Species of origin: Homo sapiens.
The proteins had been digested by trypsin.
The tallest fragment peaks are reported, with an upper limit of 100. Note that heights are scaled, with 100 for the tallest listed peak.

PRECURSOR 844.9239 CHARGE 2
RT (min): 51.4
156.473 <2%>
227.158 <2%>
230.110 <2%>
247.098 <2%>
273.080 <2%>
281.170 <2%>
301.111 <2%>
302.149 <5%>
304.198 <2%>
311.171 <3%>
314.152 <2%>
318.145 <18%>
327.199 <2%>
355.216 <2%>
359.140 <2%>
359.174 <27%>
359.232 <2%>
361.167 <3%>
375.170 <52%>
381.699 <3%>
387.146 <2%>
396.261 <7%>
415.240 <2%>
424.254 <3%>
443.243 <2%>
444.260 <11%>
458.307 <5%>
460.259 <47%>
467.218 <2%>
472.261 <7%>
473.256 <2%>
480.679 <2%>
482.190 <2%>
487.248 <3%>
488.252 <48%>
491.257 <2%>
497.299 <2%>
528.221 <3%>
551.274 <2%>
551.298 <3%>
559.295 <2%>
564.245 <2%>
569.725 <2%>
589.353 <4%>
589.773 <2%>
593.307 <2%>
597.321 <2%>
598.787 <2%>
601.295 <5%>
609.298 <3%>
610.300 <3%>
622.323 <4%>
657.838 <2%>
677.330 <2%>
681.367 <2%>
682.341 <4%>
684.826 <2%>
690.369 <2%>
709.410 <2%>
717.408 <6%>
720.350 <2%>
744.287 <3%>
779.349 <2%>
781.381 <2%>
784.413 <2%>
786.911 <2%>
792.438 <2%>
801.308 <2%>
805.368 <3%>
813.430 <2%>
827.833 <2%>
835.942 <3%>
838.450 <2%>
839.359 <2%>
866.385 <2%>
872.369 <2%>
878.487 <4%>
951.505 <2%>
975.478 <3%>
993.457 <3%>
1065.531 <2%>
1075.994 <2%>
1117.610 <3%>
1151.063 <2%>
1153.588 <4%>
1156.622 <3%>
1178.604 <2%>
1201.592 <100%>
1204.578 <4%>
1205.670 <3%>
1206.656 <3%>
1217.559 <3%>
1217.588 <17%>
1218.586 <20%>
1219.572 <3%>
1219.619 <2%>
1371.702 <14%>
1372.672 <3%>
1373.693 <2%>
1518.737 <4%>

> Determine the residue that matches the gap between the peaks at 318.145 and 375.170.
They sit 57.025 apart, and that matches glycine (G) (residue mass 57.021).

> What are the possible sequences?
(+57.02)-IM(+15.99)GIPEEEQMGLLR
Confidence in the match: very likely

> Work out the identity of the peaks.
458.307 → y4
589.353 → y5
717.408 → y6
975.478 → y8
1201.592 → y10
601.295 → y10²⁺
657.838 → y11²⁺
1371.702 → y12
1518.737 → y13
318.145 → b2
375.170 → b3
488.252 → b4
311.171 → b3-CH4SO
424.254 → b4-CH4SO
460.259 → a4
415.240 → int(MGLL)
744.287 → int(PEEEQM)